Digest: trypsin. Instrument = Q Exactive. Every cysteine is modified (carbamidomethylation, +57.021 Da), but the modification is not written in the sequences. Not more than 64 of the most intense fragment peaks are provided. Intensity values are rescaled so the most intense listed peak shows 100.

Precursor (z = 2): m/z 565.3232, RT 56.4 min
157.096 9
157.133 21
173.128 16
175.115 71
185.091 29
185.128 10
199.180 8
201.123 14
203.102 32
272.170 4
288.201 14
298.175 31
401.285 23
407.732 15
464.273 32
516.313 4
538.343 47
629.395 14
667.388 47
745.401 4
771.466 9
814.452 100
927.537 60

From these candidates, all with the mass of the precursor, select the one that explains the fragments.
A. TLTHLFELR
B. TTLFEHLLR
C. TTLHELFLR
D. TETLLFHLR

The answer is TTLFEHLLR, option B. Matched ions (b and y): 3 for A, 9 for B, 6 for C and 1 for D.

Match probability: 99%
Peak identities: y2 (288.20), y3 (401.29), y4 (538.34), y5 (667.39), y6 (814.45), y6++ (407.73), y7 (927.54), y7++ (464.27), b2 (203.10), b2-H2O (185.09), b3-H2O (298.18)